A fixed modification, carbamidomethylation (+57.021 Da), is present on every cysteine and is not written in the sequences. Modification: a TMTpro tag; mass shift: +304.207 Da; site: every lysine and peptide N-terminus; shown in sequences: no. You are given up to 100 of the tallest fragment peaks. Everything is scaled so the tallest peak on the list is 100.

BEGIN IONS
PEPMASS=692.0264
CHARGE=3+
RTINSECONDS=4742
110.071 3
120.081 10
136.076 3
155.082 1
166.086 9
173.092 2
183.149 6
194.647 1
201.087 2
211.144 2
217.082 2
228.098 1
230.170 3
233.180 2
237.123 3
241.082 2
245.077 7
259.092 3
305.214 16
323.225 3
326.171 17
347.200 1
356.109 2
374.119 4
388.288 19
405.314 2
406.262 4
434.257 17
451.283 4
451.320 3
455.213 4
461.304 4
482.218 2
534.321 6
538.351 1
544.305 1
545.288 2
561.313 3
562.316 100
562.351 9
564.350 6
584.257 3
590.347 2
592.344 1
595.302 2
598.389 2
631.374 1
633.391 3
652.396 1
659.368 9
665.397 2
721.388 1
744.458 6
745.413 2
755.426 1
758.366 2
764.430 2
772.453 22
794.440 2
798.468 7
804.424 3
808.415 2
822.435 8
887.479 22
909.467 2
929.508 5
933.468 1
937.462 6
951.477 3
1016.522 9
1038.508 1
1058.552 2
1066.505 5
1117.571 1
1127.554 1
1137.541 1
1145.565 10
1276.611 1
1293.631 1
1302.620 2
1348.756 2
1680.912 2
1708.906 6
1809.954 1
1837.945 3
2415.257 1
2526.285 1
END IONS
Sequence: EQPLDEEMKEAF
Est. probability: 99%
Elemental formula: C79[13C]14H146N16[15N]4O30S
Calculated mass: 2073.0586 Da
Backbone bonds with an ion: 11 of 11
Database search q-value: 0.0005
Protein match: Sodium/potassium-transporting ATPase subunit alpha-3 (Atp1a3, P06687)
Position in protein: 517-528
Protein's organism: Rattus norvegicus
Cleavage: one end was not made by the enzyme
Order not shown by the fragments: none
Ions assigned:
* 562.316 = b2
* 772.453 = b4
* 887.479 = b5
* 326.171 = PLD internal
* 434.257 = b1
* 305.214 = cleaved tag
* 120.081 = immonium F
* 1145.565 = b7
* 1016.522 = b6
* 166.086 = y1
* 562.351 = KE internal
* 659.368 = b3
* 822.435 = EEMK internal
* 245.077 = DE internal
* 798.468 = y4
* 564.350 = MK internal
* 534.321 = a2
* 744.458 = a4
* 1708.906 = b9
* 183.149 = PL-CO internal
* 929.508 = y5
* 455.213 = PLDE internal
* 374.119 = DEE internal
* 406.262 = a1
* 633.391 = KEA internal
* 259.092 = EE internal
* 584.257 = PLDEE internal
* 237.123 = y2
* 1837.945 = b10
* 1680.912 = a9
* 217.082 = DE-CO internal
* 241.082 = EE-H2O internal
* 764.430 = MKEA internal
* 1302.620 = y8
* 211.144 = PL internal
* 545.288 = b2-NH3
* 201.087 = EA internal
* 1058.552 = y6
* 356.109 = DEE-H2O internal
* 173.092 = EA-CO internal
* 544.305 = b2-H2O
* 631.374 = a3
* 1117.571 = a7
* 1809.954 = a10
* 1127.554 = b7-H2O
* 755.426 = b4-NH3
* 1276.611 = b8

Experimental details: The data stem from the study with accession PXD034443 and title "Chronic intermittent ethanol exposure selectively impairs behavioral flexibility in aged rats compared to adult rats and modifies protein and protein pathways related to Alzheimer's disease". Species sampled: Rattus norvegicus. Conditions of this sample: material: hippocampus; time: young adult (8 weeks old at start); tmt mix: ethanol gavage and water gavage rats; fraction: 10. The peptides result from digestion with trypsin. Mass spectrometer: Q Exactive HF.